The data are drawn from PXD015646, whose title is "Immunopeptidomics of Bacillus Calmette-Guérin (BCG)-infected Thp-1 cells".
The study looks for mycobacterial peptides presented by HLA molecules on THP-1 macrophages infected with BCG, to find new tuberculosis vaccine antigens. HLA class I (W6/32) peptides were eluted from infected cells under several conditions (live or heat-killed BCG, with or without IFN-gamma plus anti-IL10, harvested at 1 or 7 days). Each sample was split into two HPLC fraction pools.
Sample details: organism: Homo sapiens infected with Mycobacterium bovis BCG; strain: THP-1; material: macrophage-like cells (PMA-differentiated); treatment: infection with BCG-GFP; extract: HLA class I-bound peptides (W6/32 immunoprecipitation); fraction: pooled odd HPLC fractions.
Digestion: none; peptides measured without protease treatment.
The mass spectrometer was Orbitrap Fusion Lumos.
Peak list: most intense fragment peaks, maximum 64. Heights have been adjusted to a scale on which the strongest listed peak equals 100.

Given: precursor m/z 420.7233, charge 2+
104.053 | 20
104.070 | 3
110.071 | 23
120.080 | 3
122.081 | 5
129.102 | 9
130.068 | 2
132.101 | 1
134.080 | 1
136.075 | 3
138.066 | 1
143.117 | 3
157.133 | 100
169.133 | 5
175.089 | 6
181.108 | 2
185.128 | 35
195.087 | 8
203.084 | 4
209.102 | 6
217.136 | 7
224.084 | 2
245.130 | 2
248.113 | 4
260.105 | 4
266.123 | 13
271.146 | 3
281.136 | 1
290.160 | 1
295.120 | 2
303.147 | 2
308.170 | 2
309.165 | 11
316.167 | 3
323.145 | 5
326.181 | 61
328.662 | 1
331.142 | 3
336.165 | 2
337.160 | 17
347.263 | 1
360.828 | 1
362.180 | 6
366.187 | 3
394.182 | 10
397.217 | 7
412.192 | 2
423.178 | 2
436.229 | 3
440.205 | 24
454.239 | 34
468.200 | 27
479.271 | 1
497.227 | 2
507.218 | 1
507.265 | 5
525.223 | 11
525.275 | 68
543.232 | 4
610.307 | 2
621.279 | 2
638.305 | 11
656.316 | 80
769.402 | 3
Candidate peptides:
  ALMAGAHGL: confident
PTMs: none | Monoisotopic mass: 839.4324 Da | Explained intensity: 74% | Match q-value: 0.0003 | Observed mass: 839.432 Da | Residues whose order the peaks leave open: H7-G8
Ion assignments:
y1+ +L 132.10
y3+ +HG 326.18
y4+ +A 397.22
y5+ +G 454.24
y6+ +A 525.28
y7+ +M 656.32
y7++ 328.66
y8+ +L 769.40
b2+ +AL 185.13
b3+ +M 316.17
y3-H2O+ 308.17
a2+ 157.13
MA-CO internal 175.09
AH-CO internal 181.11
HG internal 195.09
MA internal 203.08
AH internal 209.10
LM-CO internal 217.14
LM internal 245.13
MAG internal 260.11
GAH internal 266.12
GAHG internal 323.15
MAGA internal 331.14
AGAH internal 337.16
imm(M) 104.05
imm(H) 110.07